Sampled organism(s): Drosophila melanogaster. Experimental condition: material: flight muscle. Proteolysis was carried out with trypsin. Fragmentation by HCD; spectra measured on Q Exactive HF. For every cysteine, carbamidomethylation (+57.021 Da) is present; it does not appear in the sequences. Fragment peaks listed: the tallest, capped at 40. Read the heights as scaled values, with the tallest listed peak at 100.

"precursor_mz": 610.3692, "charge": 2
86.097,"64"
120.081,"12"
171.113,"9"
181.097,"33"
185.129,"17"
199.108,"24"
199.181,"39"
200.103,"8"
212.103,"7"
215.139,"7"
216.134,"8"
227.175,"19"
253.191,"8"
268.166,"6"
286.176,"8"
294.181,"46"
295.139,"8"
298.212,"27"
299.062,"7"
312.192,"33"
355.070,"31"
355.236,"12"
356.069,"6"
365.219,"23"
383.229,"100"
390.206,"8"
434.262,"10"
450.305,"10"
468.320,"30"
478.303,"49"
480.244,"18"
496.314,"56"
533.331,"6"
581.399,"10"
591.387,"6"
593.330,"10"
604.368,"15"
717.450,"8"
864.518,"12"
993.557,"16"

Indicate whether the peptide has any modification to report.
No, none.

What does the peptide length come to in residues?
It contains 11 residues.

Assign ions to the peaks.
434.262 (y4), 533.331 (y5), 604.368 (y6), 717.450 (y7), 864.518 (y8), 993.557 (y9), 227.175 (b2), 199.181 (a2), 86.097 (imm L/I), 120.081 (imm F)

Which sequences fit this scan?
{"ILEFIAVSSLK": "confident"}

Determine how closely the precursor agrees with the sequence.
m/z (calc) = 610.3685; error = +1.2 ppm.

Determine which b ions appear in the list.
b2.

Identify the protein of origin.
Lon protease homolog, mitochondrial (Lon, Q7KUT2), residues 542 to 552.